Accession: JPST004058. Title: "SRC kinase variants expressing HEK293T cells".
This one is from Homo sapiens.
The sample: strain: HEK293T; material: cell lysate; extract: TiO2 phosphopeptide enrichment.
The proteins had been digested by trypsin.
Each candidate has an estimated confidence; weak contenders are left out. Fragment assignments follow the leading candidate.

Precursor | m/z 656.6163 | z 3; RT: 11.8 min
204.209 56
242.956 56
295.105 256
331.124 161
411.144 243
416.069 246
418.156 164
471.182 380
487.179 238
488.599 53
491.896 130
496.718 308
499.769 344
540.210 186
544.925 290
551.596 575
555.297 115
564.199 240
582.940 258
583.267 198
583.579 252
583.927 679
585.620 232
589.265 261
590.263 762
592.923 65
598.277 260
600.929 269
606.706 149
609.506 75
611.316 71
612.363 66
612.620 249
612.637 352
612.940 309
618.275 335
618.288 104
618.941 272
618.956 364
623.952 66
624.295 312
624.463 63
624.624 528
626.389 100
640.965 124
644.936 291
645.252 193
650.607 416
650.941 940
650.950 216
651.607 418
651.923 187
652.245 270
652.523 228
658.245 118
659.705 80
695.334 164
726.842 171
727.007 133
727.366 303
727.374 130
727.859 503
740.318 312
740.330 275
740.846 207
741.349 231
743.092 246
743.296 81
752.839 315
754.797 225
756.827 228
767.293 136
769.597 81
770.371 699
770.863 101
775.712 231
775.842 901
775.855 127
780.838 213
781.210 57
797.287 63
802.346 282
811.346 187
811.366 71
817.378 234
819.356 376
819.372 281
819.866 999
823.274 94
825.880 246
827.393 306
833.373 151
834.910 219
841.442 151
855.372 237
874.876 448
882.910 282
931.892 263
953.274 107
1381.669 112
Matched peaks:
841.442 → y8
740.330 → y13++
775.842 → y14++
819.356 → y15++
589.265 → y16+++
618.275 → y17+++
331.124 → b3
418.156 → b4
564.199 → b10++
727.366 → y7-NH3
1381.669 → y13-H3PO4
770.371 → y15-H3PO4++
874.876 → y16-NH3++
471.182 → b5-H2O
953.274 → b9-H2O
652.245 → b12-H2O++
623.952 → precursor-H3PO4+++
650.607 → precursor-H2O+++
650.941 → precursor-NH3+++
Likeliest peptide: DSQSAS[Phospho]GEERPPEADGKK
Certainty: low
Close rivals: none in contention